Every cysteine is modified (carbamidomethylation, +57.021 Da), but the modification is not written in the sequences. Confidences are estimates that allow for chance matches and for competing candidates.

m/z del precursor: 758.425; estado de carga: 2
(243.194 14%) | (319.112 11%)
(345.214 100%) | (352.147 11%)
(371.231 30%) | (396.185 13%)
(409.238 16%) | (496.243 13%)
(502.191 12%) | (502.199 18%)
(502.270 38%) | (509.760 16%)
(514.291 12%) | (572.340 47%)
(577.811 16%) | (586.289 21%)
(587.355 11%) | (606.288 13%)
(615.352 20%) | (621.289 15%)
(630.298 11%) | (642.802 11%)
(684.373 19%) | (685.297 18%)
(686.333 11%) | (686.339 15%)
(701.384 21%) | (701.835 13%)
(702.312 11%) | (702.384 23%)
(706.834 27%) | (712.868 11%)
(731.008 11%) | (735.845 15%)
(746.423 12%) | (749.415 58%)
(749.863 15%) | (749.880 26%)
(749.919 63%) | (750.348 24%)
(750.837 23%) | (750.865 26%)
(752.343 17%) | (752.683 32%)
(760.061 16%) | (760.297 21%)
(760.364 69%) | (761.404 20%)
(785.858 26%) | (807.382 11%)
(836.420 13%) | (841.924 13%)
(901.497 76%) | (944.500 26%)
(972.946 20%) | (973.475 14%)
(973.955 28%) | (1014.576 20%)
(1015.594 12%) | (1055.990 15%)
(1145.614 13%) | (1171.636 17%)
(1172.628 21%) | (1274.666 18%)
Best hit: KLEMLSLEGGLPTK
Certainty: 0.99
Modifications: none
Chemical formula: C67H118N16O21S
Calculated monoisotopic mass: 1514.8378 Da
Intensity explained: 43%
Backbone bonds with an ion: 8 of 13
Precursor neutral mass: 1514.835 Da
Order taken from the database: K1-L2, G9-L11, P12-K14
Explained peaks: 345.214 [y3]; 572.340 [y6]; 701.384 [y7]; 901.497 [y9]; 1014.576 [y10]; 1145.614 [y11]; 1274.666 [y12]; 371.231 [b3]; 502.270 [b4]; 615.352 [b5]; 702.384 [b6]; 944.500 [b8]; 1171.636 [b11]; 684.373 [b6-H2O]; 577.811 [b11-NH3++]; 587.355 [a5]; 749.415 [precursor-H2O++]; 749.919 [precursor-NH3++]

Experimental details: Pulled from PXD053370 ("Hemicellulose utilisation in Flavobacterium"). The sample was taken from Flavobacterium sp. F52. The sample: strain: DSM2064 (UW101); material: whole cells; medium: minimal A medium with glucose. Digestion protease: trypsin. Recorded on Orbitrap Fusion.